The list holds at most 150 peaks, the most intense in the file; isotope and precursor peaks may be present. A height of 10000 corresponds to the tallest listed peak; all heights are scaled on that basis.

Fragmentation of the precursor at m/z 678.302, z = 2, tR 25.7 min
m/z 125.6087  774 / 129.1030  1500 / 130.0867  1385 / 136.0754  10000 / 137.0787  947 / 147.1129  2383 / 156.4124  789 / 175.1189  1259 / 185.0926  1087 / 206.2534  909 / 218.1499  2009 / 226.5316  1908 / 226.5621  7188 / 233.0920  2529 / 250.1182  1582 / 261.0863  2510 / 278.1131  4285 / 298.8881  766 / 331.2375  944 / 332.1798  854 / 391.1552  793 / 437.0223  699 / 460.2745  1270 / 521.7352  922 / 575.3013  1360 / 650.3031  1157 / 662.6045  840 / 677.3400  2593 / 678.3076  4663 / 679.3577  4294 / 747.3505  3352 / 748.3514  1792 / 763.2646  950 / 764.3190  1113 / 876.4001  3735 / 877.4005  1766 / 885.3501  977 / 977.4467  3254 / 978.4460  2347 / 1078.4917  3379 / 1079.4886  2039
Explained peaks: y1 at 147.1129, y2 at 218.1499, y3 at 331.2375, y4 at 460.2745, y5 at 575.3013, y7 at 747.3505, y8 at 876.4001, y9 at 977.4467, y10 at 1078.4917, b2 at 278.1131, y1-H2O at 129.1030, y1-NH3 at 130.0867, b2-NH3 at 261.0863, a2 at 250.1182, imm(Y) at 136.0754, imm(Y) M+1 at 137.0787, y7 M+1 at 748.3514, y8 M+1 at 877.4005, y9 M+1 at 978.4460, y10 M+1 at 1079.4886
Rank 1: YNTTEGDDELAK
Conf.: 0.99
PTMs: none | Protein: PLP-dependent aminotransferase family protein (CBS1_01045, A0ABX5QUP2) | Residues: 67-78 | Protein's organism: Fervidobacterium changbaicum | Neutral mass: 1354.589 Da | Specificity: one end was not made by the enzyme | Order not shown by the fragments: Y1-N2, G6-D7

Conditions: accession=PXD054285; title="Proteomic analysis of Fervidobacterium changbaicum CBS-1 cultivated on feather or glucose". Organism: Fervidobacterium changbaicum. The sample: strain: CBS-1; genome: CP026721. For digestion, trypsin was used. The spectra were recorded on Orbitrap Exploris 480.